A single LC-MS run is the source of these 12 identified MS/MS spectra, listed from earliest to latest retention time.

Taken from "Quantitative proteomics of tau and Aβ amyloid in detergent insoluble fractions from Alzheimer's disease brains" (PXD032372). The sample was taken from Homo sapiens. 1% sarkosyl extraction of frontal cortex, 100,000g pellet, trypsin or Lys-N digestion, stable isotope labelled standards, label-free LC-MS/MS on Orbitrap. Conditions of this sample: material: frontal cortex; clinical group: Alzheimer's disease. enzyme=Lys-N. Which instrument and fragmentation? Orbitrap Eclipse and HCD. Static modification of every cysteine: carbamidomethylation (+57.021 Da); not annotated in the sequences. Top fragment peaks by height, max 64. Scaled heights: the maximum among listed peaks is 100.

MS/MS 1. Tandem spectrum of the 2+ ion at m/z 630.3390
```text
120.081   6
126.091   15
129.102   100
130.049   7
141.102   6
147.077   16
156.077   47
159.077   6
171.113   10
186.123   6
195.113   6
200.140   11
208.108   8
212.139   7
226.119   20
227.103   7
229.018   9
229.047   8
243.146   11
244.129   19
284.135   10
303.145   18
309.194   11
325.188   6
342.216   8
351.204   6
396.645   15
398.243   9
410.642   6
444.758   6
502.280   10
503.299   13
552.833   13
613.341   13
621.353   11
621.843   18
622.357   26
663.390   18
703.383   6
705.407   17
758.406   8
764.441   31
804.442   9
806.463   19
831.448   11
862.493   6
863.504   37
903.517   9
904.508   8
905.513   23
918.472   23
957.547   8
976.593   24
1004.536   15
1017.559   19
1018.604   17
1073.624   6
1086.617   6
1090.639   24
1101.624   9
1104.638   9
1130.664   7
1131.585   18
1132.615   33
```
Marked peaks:
- imm(F), 120.08
- y1, 156.08
- b2-NH3, 226.12
- b2, 243.15
- y2, 303.15
- b3-NH3, 325.19
- b3, 342.22
- y4, 502.28
- b7, 758.41
- y7, 831.45
- y8, 918.47
- b9, 957.55
- y10, 1131.59
Sequence: KNVSSLEAKFH [99%]

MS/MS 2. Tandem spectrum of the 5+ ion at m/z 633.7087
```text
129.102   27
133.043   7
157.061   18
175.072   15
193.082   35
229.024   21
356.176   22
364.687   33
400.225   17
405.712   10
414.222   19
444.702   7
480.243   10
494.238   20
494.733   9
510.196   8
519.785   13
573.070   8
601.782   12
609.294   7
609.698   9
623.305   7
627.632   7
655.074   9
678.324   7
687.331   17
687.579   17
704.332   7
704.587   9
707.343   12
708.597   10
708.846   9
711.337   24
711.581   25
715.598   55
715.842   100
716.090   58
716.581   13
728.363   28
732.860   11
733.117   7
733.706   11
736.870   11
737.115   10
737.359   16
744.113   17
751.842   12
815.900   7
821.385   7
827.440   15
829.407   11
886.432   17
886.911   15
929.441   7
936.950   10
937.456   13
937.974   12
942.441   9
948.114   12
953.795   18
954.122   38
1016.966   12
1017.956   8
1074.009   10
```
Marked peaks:
- imm(C(cam)), 133.04
- y2-H2O, 175.07
- y2, 193.08
- b6-NH3++, 356.18
- b6++, 364.69
- b3, 400.23
- b7-NH3++, 405.71
- b7++, 414.22
- b8++, 494.24
- int HEEN, 510.20
- b10++, 601.78
- b6-NH3, 711.34
- b6, 728.36
- b13++, 751.84
- b7, 827.44
- b24+++, 953.80
- b24+++ isotope, 954.12
Sequence: KDRVNDVCTNGQDLIKKNNHHEENISS [90%]

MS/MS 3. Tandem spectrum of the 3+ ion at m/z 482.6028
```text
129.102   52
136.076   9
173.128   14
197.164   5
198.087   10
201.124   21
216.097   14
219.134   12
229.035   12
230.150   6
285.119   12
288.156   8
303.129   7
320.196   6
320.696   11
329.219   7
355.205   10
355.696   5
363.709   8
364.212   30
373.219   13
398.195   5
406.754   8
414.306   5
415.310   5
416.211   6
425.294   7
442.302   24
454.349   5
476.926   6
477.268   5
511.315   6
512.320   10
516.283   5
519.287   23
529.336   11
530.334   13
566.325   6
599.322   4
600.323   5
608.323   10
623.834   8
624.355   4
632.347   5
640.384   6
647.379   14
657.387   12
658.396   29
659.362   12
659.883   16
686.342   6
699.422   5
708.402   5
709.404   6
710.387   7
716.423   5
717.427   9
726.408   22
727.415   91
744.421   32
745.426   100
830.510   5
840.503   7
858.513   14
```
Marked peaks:
- y2-H2O, 201.12
- y2, 219.13
- prec-NH3+++, 476.93
- y5, 519.29
- y10++, 566.33
- y11++, 623.83
- y6, 647.38
- y12++, 659.36
- b6, 686.34
Sequence: KADIEEIKSGRLS [90%]
Looks chimeric with: KTVISQSLS/2 at m/z 481.78, with b2 230.15, b3 329.22, b4 442.30, b5 529.34, b7 744.42

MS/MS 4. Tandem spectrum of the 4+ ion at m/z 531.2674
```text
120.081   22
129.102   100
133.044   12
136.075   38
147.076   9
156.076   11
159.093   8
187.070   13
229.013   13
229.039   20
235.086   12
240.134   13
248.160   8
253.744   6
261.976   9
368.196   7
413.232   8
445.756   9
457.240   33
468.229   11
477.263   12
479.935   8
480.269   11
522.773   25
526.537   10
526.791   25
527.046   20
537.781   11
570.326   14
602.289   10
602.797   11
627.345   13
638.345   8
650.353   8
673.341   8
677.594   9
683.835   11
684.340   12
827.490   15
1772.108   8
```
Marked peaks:
- imm(Y), 136.08
- b2-H2O, 240.13
- y2, 248.16
- b3-H2O, 368.20
- b4, 457.24
- y8++, 480.27
- y9++, 537.78
- b5, 570.33
- b6, 627.35
- y11++, 683.84
- y11++ isotope, 684.34
Sequence: KEQAIGEYEDLRAENQKT [90%]

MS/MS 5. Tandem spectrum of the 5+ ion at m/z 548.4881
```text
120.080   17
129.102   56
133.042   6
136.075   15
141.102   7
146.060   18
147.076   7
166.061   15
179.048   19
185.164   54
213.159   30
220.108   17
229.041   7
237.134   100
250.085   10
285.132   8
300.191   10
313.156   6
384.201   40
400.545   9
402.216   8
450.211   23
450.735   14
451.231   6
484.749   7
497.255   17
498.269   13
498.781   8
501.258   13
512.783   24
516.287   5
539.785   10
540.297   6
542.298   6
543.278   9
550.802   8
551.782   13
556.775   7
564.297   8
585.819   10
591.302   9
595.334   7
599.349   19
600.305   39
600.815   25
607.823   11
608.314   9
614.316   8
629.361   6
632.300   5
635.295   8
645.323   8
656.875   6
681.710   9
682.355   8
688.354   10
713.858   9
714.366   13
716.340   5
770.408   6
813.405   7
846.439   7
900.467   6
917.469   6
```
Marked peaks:
- imm(F), 120.08
- imm(Y), 136.08
- y10+++, 400.55
- y6++, 402.22
- y7++, 450.74
- y8++, 501.26
- y9-NH3++, 543.28
- y9++, 551.78
- y10-H2O++, 591.30
- y10++, 600.31
- b12++, 713.86
- b12++ isotope, 714.37
- b13++, 770.41
- y7, 900.47
Sequence: KETDKYIKEFGSLPTTPSEQRQR [90%]

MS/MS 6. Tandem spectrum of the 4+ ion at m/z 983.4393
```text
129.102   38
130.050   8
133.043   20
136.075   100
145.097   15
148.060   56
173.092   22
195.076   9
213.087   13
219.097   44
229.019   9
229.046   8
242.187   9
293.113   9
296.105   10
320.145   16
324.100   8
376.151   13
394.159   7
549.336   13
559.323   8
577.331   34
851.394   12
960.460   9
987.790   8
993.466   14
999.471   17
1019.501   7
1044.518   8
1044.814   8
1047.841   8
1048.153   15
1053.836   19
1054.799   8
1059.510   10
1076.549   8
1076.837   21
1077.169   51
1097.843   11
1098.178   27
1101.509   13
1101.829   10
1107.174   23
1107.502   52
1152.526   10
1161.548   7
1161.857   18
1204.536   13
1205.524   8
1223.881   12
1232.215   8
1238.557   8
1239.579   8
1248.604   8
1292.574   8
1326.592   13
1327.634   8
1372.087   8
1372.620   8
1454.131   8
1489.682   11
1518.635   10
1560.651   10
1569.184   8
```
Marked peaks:
- y1-H2O, 130.05
- imm(C(cam)), 133.04
- imm(Y), 136.08
- y1, 148.06
- y2, 219.10
- b2, 242.19
- y3, 320.15
- int YET-H2O, 376.15
- int YET, 394.16
- a5, 549.34
- b5-H2O, 559.32
- b5, 577.33
- b27+++, 999.47
- b9, 1019.50
- b29+++, 1107.17
- b29+++ isotope, 1107.50
- b31+++, 1204.54
- b11, 1239.58
- b13, 1489.68
Sequence: KITSFPESEGYSYETSTKTTRTPDTSTYCYETAE [90%]

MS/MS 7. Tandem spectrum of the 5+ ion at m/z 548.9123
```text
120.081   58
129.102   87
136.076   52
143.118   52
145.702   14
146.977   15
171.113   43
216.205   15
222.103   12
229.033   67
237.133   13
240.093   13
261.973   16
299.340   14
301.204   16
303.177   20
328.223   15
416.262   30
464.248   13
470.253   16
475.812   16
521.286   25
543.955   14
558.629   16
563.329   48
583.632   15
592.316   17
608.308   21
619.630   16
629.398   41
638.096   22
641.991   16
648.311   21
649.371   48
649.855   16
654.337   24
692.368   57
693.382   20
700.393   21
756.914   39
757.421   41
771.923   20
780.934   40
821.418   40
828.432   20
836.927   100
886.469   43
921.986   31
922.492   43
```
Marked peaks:
- b2++, 129.10
- imm(Y), 136.08
- b3-NH3++, 171.11
- b6, 629.40
- y10++, 649.37
- y12++, 756.91
- y12++ isotope, 757.42
- y13++, 836.93
- y14++, 886.47
- y15++, 921.99
- y15++ isotope, 922.49
Sequence: KKTTGLVGLAVCNTPHERLRILYT [90%]

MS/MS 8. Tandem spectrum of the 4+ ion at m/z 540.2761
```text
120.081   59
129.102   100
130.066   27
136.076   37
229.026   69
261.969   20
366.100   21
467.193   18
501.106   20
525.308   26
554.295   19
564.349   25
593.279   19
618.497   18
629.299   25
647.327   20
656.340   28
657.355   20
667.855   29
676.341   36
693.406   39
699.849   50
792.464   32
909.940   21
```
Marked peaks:
- imm(Y), 136.08
- y8++, 525.31
- y4, 564.35
- b6-H2O, 629.30
- b6, 647.33
- y10++, 656.34
- y11-CH4SO++, 667.86
- b17+++, 676.34
- y5, 693.41
- y11++, 699.85
- y6, 792.46
Sequence: KASWSSLSM(ox)DEKVELYRI [90%]

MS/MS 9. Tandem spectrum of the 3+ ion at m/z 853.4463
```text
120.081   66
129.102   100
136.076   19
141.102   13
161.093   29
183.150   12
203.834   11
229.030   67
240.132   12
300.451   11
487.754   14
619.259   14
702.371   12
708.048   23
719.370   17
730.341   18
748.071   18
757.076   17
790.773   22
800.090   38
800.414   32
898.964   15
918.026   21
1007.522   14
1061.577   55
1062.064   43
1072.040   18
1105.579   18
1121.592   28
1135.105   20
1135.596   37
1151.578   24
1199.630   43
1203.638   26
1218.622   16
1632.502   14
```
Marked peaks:
- b2-H2O++, 120.08
- imm(Y), 136.08
- y2, 161.09
- b2-NH3, 240.13
- b6, 719.37
- b16++, 918.03
- b19++, 1061.58
- b20++, 1135.11
- y21++, 1151.58
- b21++, 1199.63
- y11, 1203.64
- b11, 1218.62
Sequence: KQADLYISEGLHPRIITEGFEAA [90%]

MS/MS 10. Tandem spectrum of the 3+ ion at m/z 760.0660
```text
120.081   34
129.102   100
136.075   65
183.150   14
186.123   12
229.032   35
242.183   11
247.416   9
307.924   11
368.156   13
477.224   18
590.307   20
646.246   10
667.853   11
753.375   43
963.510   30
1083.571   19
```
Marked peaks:
- imm(Y), 136.08
- b2, 242.18
- y4, 477.22
- y5, 590.31
- y6, 753.38
- y8, 963.51
Sequence: KLTVSWLKDDEPLYIGNRM [90%]

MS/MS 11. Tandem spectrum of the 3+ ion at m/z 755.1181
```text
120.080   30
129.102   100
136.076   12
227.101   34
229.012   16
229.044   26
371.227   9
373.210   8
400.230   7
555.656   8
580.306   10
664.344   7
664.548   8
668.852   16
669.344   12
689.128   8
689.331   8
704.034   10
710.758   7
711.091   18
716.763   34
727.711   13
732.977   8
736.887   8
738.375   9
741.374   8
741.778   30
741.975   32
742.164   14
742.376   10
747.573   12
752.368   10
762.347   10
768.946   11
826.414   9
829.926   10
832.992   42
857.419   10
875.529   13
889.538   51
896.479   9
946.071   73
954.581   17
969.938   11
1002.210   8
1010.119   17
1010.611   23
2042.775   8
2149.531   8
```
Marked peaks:
- y2-H2O, 227.10
- b3, 371.23
- y3, 373.21
- b13++, 768.95
- b14++, 832.99
- b15++, 889.54
- b16++, 946.07
- b17++, 1010.12
Sequence: KLEQVEKELLRVAQILKEP [90%]

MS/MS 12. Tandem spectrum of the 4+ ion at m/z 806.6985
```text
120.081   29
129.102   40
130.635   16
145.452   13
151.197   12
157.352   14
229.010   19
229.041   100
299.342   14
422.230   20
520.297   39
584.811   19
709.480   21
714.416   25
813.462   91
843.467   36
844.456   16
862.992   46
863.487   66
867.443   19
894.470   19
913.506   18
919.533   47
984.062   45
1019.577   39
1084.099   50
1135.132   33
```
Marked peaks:
- b3-H2O++, 120.08
- b9++, 422.23
- b11-H2O++, 520.30
- b12-H2O++, 584.81
- b8, 714.42
- y14++, 813.46
- b9, 843.47
- y15++, 862.99
- y15++ isotope, 863.49
- y16++, 919.53
- y17++, 984.06
- y18++, 1019.58
- y19++, 1084.10
Sequence: KGAASSVLELTEAELVTAEAVRSVWQRILP [90%]